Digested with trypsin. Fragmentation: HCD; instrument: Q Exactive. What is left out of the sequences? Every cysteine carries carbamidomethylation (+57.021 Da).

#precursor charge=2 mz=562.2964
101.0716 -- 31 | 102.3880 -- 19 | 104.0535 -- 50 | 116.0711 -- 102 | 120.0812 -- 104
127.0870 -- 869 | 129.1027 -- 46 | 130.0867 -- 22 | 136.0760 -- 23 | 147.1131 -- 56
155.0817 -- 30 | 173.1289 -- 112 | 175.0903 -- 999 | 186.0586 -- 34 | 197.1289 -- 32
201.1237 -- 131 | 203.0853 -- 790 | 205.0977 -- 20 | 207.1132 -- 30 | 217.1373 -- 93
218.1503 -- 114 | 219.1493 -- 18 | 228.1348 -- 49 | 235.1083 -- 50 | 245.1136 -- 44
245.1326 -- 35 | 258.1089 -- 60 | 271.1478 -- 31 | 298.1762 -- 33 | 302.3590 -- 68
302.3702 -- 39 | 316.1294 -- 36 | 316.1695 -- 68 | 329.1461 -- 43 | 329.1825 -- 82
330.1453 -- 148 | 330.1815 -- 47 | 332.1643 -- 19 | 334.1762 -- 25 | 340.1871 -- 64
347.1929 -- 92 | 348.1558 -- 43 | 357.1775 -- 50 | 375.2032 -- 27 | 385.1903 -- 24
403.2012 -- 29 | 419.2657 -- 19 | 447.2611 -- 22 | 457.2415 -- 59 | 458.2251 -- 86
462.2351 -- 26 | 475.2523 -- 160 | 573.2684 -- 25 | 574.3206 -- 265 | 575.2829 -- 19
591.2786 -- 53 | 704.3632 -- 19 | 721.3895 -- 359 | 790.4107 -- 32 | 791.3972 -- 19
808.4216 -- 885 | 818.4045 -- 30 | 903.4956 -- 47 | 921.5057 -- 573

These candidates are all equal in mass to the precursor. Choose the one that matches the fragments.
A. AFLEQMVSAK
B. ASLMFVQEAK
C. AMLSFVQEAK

(C)
Ion types: b and y; matched: 2 for A, 7 for B and 11 for C.

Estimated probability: 99%
Peak labels: 101.0716 imm(Q); 104.0535 imm(M); 120.0812 imm(F); 129.1027 y1-18; 130.0867 y1-17; 147.1131 y1; 175.0903 a2; 201.1237 y2-17; 203.0853 b2; 207.1132 int SF-28; 217.1373 int ML-28; 218.1503 y2; 228.1348 int VQ; 235.1083 int SF; 245.1326 int ML; 258.1089 int QE; 316.1695 b3; 329.1461 int QEA; 329.1825 y3-18; 332.1643 int MLS; 334.1762 int SFV; 347.1929 y3; 357.1775 int VQE; 375.2032 int FVQ; 385.1903 b4-18; 403.2012 b4; 447.2611 int LSFV; 457.2415 y4-18; 458.2251 y4-17; 462.2351 int SFVQ; 475.2523 y4; 574.3206 y5; 704.3632 y6-17; 721.3895 y6; 790.4107 y7-18; 791.3972 y7-17; 808.4216 y7; 903.4956 y8-18; 921.5057 y8